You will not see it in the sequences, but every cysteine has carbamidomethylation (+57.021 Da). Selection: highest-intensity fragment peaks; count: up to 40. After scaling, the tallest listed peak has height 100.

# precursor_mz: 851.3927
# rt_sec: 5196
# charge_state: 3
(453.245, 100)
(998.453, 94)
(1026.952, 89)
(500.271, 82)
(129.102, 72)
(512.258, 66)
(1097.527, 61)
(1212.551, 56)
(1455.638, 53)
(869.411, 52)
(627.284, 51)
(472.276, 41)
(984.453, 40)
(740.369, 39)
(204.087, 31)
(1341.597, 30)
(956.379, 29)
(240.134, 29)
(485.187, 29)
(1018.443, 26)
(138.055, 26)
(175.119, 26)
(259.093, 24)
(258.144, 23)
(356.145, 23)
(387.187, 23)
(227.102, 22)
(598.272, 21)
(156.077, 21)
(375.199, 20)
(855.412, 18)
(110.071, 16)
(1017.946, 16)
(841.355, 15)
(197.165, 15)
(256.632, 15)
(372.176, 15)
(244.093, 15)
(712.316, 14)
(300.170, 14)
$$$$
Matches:
1) KEEIPEEELNEDVEEIDHAER [99%]
Molecular formula: C106H166N28O45 | Calculated mass: 2551.1562 Da | Error: +0.0 ppm | Matched intensity: 78% | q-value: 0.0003 | Source protein: Calcium-transporting ATPase (ATP2B2, A0AAA9TEJ1) | Organism: Bos taurus | Measured neutral mass: 2551.156 Da | Cleavage: one end was not made by the enzyme | Order not shown by the fragments: K1-E2, P5-E7, A19-E20
Labelled peaks:
- y1, 175.119
- y3, 375.199
- y4, 512.258
- y4^2, 256.632
- y5, 627.284
- y6, 740.369
- y7, 869.411
- y8, 998.453
- y10, 1212.551
- y11, 1341.597
- y17^2, 1026.952
- b2, 258.144
- b3, 387.187
- b4, 500.271
- b7, 855.412
- b8, 984.453
- b9, 1097.527
- b12, 1455.638
- y17-H2O^2, 1017.946
- y17-NH3^2, 1018.443
- b2-H2O, 240.134
- a4, 472.276
- internal PE, 227.102
- internal NE, 244.093
- internal EE, 259.093
- internal PEE, 356.145
- internal EEI, 372.176
- internal PEEE, 485.187
- internal PEEEL, 598.272
- internal PEEELN, 712.316
- imm(H), 110.071

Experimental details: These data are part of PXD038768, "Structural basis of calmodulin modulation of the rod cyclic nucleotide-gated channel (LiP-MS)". The sample comes from Bos taurus. Conditions of this sample: material: rod outer segment membranes. Protein digestion was performed with trypsin. Acquired on Orbitrap Exploris 480 with HCD.